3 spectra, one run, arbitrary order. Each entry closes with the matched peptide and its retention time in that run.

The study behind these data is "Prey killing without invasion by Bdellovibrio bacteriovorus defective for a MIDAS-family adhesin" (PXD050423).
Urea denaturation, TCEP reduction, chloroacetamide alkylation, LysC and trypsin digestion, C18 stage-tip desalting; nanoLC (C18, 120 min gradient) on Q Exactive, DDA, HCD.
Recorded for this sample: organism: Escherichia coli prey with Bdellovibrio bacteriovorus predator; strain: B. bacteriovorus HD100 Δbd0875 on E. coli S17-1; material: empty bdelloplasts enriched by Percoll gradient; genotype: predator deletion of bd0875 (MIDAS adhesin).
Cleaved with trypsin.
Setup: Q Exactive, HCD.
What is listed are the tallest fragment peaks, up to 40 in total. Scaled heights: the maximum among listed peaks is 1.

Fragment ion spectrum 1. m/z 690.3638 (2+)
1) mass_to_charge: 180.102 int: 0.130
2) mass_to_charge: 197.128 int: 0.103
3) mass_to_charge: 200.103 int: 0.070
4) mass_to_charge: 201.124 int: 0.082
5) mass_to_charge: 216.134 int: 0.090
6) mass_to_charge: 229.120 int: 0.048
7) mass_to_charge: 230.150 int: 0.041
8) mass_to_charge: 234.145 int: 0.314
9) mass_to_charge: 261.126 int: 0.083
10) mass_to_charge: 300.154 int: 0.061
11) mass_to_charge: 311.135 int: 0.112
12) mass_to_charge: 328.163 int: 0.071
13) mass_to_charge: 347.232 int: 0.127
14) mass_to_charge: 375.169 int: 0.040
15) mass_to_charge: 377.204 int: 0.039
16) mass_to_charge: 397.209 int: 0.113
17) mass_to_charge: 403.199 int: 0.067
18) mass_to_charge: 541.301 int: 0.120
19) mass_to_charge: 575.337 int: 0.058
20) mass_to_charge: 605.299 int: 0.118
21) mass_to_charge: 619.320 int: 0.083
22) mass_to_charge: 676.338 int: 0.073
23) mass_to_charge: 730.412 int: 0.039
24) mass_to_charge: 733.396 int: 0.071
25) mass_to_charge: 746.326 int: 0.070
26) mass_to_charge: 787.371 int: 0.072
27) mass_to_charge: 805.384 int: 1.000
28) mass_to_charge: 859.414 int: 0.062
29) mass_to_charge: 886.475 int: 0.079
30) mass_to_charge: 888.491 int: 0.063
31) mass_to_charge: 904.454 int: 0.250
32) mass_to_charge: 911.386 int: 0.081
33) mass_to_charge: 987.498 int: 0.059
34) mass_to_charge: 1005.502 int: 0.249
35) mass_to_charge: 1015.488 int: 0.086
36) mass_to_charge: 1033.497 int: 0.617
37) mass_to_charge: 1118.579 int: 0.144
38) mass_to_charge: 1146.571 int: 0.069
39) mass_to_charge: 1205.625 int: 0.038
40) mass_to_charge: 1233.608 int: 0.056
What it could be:
1) ERGYLADVELSK (99%)
Marked peaks: internal LS 201.124 | y2-H2O 216.134 | internal VE 229.120 | y2 234.145 | internal LAD 300.154 | y3 347.232 | b7++ 403.199 | y5 575.337 | b5 619.320 | b7-H2O 787.371 | b7 805.384 | b8 904.454 | a9 1005.502 | b9-H2O 1015.488 | b9 1033.497 | a10 1118.579 | b10 1146.571 | b11 1233.608
tR = 24.7 min

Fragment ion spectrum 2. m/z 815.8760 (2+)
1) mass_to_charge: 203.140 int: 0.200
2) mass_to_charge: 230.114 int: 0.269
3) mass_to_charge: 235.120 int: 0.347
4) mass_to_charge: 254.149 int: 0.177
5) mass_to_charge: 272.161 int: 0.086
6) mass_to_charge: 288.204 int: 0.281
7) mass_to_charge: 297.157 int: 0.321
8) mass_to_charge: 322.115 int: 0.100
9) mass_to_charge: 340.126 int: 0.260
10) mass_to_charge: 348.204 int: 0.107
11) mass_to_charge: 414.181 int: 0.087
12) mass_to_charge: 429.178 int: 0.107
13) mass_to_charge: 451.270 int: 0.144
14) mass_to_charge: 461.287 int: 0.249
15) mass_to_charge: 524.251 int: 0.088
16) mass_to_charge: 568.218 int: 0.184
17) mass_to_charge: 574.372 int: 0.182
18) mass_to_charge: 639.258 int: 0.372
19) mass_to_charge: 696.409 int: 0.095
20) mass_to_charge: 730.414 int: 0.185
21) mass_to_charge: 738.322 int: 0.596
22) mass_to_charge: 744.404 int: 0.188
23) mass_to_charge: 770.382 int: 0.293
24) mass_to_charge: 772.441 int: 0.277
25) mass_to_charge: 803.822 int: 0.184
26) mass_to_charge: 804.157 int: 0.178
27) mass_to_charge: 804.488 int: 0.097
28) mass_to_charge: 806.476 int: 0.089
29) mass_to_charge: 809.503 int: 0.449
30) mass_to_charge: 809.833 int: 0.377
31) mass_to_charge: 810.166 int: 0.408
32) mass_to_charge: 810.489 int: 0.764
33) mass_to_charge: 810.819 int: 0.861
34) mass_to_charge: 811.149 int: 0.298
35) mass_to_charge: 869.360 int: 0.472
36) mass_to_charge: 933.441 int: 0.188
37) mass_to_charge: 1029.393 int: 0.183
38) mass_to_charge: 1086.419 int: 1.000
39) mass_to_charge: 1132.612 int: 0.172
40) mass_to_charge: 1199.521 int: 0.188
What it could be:
1) DSHPMAVMC(+57.02)GITGALA (99%)
Marked peaks: y2 203.140 | internal TGA 230.114 | internal GIT-H2O 254.149 | internal GIT 272.161 | b3-H2O 322.115 | b3 340.126 | b5 568.218 | b6 639.258 | b7 738.322 | b8 869.360 | b9 1029.393 | b10 1086.419 | b11 1199.521
tR = 78.9 min

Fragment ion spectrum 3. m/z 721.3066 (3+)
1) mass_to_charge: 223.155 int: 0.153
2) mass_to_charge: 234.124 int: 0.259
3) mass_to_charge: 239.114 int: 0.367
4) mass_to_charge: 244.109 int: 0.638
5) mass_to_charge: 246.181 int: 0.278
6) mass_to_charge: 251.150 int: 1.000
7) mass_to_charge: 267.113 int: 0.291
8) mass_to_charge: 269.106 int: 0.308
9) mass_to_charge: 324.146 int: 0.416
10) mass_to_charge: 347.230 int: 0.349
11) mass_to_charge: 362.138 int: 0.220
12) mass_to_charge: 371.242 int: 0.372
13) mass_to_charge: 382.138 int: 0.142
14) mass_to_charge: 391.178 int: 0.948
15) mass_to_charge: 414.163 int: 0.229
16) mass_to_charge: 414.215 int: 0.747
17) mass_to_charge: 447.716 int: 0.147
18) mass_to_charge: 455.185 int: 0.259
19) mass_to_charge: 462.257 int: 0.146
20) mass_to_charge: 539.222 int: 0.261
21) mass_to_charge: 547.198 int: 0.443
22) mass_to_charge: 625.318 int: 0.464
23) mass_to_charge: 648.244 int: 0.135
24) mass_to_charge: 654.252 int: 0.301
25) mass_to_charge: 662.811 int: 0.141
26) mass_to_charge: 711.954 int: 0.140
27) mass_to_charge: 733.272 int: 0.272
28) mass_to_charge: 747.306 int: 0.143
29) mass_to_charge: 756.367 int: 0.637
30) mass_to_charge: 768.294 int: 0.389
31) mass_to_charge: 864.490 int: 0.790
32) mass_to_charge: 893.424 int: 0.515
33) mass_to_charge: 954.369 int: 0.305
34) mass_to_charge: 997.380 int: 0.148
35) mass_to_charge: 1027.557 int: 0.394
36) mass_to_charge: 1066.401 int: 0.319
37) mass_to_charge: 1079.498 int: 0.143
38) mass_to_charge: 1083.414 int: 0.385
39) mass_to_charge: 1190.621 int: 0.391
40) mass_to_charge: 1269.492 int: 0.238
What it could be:
1) GNTHEDNWEWHMYDTVK (99%)
Marked peaks: y2 246.181 | y3 347.230 | internal HED 382.138 | internal WHM 455.185 | y4 462.257 | b5 539.222 | internal HMYD 547.198 | y5 625.318 | b6 654.252 | y6 756.367 | b7 768.294 | y7 893.424 | b8 954.369 | b9-NH3 1066.401 | y8 1079.498 | b9 1083.414 | b10 1269.492
tR = 31.6 min